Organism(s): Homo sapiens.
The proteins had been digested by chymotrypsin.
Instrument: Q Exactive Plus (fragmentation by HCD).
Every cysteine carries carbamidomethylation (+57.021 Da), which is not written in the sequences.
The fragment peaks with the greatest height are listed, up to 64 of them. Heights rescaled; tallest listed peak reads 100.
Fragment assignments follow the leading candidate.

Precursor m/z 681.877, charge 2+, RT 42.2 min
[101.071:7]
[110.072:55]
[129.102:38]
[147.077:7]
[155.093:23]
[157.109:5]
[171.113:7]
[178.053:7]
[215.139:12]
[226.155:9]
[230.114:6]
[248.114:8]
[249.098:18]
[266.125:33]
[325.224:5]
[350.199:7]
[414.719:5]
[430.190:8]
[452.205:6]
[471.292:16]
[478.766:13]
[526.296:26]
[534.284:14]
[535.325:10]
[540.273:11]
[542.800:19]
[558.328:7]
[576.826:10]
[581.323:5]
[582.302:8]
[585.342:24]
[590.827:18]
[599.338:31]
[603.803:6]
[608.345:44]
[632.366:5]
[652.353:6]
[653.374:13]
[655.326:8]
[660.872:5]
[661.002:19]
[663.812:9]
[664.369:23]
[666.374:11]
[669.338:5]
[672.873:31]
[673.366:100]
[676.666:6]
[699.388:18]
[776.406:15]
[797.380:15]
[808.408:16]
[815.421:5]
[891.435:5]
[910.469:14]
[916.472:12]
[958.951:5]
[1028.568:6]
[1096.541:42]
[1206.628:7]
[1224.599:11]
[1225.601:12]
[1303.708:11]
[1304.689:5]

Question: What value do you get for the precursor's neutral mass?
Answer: Applying (m/z − 1.00728) × 2 yields 1361.739 Da.

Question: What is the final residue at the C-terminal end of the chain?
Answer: That is phenylalanine (F).

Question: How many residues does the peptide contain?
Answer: 12 residues.

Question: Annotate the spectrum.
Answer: 535.33 [y5] | 664.37 [y6] | 1206.63 [y11] | 699.39 [b6] | 350.20 [b6^2] | 414.72 [b7^2] | 478.77 [b8^2] | 542.80 [b10^2] | 599.34 [b11^2] | 534.28 [b10-NH3^2] | 590.83 [b11-NH3^2] | 672.87 [precursor-H2O^2] | 673.37 [precursor-NH3^2] | 430.19 [internal-DEKG]

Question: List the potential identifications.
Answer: RASLRDEKGALF, 0.99

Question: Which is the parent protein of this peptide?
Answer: Acyl-coenzyme A thioesterase 1 (ACOT1, Q86TX2), residues 35 to 46 (shared; other genes: 2).

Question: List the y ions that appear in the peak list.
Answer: y5, y6 and y11.